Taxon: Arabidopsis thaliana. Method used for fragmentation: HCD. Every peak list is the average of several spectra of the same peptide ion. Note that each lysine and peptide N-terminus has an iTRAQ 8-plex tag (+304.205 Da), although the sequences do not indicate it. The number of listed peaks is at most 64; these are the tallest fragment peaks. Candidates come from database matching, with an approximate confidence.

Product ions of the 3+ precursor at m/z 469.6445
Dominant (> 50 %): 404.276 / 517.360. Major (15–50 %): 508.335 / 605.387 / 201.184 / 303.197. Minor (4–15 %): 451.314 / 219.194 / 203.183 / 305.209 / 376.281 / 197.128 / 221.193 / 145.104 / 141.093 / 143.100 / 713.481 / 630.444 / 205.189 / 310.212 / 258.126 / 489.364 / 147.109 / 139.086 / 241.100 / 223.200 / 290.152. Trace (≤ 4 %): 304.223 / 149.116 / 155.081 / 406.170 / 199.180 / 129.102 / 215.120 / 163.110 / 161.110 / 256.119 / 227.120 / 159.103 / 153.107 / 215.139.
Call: VLITAPGK
Posterior probability: 0.50
Runners-up: VIITAPGK [0.50]
I/L variants: identical fragment masses.
Peak identities for the leading candidate: internal PG at 155.08, internal IT-H2O at 197.13, internal IT at 215.14, y3^2 at 303.20, intact tag at 305.21, a1 at 376.28, b1 at 404.28, y1 at 451.31, a2 at 489.36, y2 at 508.34, b2 at 517.36, y3 at 605.39, b3 at 630.44, b4-H2O at 713.48